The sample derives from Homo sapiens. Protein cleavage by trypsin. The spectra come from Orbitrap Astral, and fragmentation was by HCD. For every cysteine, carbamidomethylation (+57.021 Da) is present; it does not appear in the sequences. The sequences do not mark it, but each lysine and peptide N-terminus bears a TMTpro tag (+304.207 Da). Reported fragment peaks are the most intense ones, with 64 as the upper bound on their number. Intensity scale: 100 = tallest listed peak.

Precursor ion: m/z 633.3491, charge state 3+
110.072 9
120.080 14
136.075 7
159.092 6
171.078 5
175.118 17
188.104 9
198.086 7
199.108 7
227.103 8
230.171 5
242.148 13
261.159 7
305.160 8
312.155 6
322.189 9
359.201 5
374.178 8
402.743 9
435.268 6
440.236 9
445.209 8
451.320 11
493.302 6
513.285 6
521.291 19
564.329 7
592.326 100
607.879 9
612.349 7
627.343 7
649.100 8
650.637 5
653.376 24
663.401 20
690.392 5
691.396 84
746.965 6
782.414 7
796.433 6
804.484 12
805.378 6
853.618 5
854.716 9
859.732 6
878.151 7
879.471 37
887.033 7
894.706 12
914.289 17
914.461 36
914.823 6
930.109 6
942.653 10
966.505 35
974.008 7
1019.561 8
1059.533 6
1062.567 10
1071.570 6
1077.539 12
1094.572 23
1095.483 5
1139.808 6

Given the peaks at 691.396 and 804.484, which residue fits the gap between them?
Spacing 113.088 -> leucine or isoleucine (L/I), residue mass 113.084.

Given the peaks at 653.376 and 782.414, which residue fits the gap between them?
They sit 129.038 apart, and that matches glutamate (E) (residue mass 129.043).

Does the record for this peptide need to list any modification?
No, none to report.

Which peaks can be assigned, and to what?
y1 +R	175.12
y2 +F	322.19
y3 +I	435.27
y5 +FA	653.38
y6 +E	782.41
y7 +P	879.47
y7^2	440.24
y8 +S	966.51
y9 +Q	1094.57
b2 +SE	521.29
b3 +A	592.33
b4 +V	691.40
b5 +L	804.48
b7 +QS	1019.56
y2-17	305.16
y9-17	1077.54
a2	493.30
a3	564.33
a4	663.40
precursor-18^3	627.34
internal PE-28	199.11
internal PE	227.10
internal LQ	242.15
internal IF	261.16
internal PEFA	445.21
immonium F	120.08

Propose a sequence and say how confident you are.
1. SEAVLQSPEFAIFR: 0.99

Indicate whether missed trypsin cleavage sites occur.
No missed cleavages.

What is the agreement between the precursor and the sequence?
m/z (calc) = 633.3496; error = -0.8 ppm.

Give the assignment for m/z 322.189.
mz=322.189; ion=y2; description=the last 2 residues (FR), charge 1+